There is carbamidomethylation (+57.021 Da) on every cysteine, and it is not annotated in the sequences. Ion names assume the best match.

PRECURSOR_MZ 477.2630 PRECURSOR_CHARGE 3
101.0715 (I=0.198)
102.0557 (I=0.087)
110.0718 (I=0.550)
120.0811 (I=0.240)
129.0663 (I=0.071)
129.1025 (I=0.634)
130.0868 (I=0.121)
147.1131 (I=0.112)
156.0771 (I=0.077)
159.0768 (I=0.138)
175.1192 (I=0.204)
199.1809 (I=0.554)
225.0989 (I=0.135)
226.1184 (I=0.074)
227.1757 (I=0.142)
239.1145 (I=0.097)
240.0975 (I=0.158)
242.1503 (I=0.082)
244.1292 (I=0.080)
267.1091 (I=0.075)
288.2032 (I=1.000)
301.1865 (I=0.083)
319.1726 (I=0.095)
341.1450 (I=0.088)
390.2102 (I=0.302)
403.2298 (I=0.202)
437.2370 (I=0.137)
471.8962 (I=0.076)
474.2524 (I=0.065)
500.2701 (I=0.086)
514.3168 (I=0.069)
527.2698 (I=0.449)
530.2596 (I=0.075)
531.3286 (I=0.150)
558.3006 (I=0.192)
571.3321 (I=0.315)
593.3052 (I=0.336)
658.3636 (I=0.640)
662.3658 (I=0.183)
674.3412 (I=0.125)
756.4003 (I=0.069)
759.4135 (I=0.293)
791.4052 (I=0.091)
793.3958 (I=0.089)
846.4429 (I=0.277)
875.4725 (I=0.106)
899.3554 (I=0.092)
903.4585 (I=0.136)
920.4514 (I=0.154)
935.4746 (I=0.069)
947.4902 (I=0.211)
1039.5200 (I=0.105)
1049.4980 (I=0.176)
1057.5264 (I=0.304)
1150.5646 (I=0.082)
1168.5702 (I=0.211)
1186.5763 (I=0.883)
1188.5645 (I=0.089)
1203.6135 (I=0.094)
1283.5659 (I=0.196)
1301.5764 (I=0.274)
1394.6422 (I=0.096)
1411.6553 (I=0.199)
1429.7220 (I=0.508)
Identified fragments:
147.1131,y1 +K
301.1865,y3 +PG
514.3168,y5 +GR
571.3321,y6 +G
658.3636,y7 +S
759.4135,y8 +T
846.4429,y9 +S
947.4902,y10 +T
474.2524,y10^2+
1203.6135,y12 +QQ
227.1757,b2 +LL
129.1025,y1-H2O
130.0868,y1-NH3
1186.5763,y12-NH3
593.3052,y12-H2O^2+
199.1809,a2
101.0715,imm(Q)
Likeliest peptide: LLQQTSTSGGRPGK
Conf.: almost certain
Modifications: none | Explained intensity: 38% | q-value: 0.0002 | From protein: Uncharacterized protein (Tb10.70.1640, Q38B63) | Precursor neutral mass: 1428.767 Da | Order not shown by the fragments: G10-R11, P12-G13

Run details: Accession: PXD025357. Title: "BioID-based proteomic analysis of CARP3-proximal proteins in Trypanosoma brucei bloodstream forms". This sample is of Trypanosoma brucei origin. Sample details: material: cells; time: bloodstream form. The enzyme used for digestion was trypsin. The instrument used was Q Exactive. Multiply charged fragments may be listed at their singly charged m/z, since the data were charge-deconvoluted.